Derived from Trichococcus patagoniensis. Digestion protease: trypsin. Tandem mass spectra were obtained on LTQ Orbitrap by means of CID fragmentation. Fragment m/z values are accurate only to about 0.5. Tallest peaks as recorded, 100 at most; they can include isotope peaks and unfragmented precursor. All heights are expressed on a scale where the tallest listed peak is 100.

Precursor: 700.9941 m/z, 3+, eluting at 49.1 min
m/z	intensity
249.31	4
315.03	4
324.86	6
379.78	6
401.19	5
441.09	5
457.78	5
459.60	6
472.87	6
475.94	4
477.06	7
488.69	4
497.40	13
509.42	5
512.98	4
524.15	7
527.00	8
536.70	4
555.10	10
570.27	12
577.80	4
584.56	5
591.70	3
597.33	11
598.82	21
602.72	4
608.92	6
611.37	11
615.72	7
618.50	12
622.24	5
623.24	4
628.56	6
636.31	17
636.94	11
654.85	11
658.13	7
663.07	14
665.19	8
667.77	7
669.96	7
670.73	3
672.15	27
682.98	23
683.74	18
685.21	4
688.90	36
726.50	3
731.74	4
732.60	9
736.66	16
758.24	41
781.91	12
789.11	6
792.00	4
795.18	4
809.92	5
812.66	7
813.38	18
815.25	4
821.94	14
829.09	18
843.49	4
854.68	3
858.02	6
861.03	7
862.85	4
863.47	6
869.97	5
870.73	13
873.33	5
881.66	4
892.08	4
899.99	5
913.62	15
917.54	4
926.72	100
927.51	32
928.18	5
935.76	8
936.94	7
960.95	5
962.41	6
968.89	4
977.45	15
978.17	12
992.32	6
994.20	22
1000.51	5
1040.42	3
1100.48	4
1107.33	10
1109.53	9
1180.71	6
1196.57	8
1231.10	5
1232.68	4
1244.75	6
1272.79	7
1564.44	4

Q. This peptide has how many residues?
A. Peptide length = 17 residues.

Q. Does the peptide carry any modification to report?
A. No, none to report.

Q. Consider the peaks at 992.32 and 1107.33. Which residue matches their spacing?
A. Here the gap is 115.01, a match for aspartate (D) with its residue mass of 115.03.

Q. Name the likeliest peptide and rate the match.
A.
  FTETDRLMDYAFSTFEK: high, 99%

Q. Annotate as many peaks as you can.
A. 497.40: b8(2+) or y12-H2O(3+); 524.15: y4; 555.10: b9(2+); 611.37: y5 or y10-NH3(2+); 618.50: y15(3+); 636.94: b10(2+); 663.07: b11-H2O(2+); 672.15: b11(2+); 736.66: b12-H2O(2+); 758.24: y6; 789.11: b13(2+); 829.09: y7; 913.62: b15(2+); 926.72: y15(2+); 977.45: y16(2+); 978.17: b16(2+); 992.32: y8; 994.20: b8; 1107.33: y9; 1109.53: b9

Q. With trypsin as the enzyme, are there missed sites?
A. 1 altogether: after R6.

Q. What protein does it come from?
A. serine-type D-Ala-D-Ala carboxypeptidase (C8U37_1134, A0A2T5IIE6), residues 293 to 309.

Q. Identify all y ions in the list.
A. y4, y6, y7, y8, y9, y15 and y16.